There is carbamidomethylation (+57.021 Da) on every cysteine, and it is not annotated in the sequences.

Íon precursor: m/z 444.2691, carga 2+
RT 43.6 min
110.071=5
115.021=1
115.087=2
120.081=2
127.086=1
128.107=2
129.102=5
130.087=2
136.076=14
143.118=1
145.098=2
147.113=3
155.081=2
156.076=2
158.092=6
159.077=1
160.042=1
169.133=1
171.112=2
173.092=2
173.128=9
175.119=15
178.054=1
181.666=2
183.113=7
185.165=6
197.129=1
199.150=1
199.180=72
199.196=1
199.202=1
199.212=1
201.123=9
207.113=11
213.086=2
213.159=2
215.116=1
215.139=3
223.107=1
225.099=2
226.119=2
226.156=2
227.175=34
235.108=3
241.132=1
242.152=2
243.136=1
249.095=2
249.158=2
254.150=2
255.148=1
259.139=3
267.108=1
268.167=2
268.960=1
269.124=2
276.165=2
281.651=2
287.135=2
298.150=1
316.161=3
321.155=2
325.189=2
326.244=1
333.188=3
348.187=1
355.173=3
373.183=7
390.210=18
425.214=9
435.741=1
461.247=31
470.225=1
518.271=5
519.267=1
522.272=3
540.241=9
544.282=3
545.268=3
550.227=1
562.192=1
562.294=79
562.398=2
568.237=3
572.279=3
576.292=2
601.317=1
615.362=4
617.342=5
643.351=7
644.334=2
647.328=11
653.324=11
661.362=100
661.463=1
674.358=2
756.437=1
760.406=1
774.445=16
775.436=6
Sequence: LLVTAGGTR - 99%
Modifications: none | Molecular formula: C38H70N12O12 | Calculated monoisotopic mass: 886.5236 Da | Mass error: +0.0 ppm | Intensity explained: 70% | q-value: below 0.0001 | From protein: Coenzyme A biosynthesis bifunctional protein CoaBC (coaBC, P9WNZ1) | Taxon: Mycobacterium tuberculosis | Neutral mass: 886.524 Da | Order taken from the database: none
Fragment matches: y1 at 175.12, y2 at 276.17, y3 at 333.19, y4 at 390.21, y5 at 461.25, y6 at 562.29, y6²⁺ at 281.65, y7 at 661.36, y8 at 774.45, b2 at 227.18, b3 at 326.24, y1-NH3 at 158.09, y2-NH3 at 259.14, y3-NH3 at 316.16, y4-NH3 at 373.18, y6-H2O at 544.28, y6-NH3 at 545.27, y7-H2O at 643.35, y7-NH3 at 644.33, y8-H2O at 756.44, a2 at 199.18, internal TA-CO at 145.10, internal TA-H2O at 155.08, internal GT at 159.08, internal TA at 173.09, internal VT-CO at 173.13, internal VT-H2O at 183.11, internal LV-CO at 185.17, internal VT at 201.12, internal LV at 213.16, internal TAGG at 287.14

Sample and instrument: The biological material was derived from Mycobacterium tuberculosis H37Rv. Digestion protease: trypsin. The instrument in this experiment was Orbitrap Eclipse.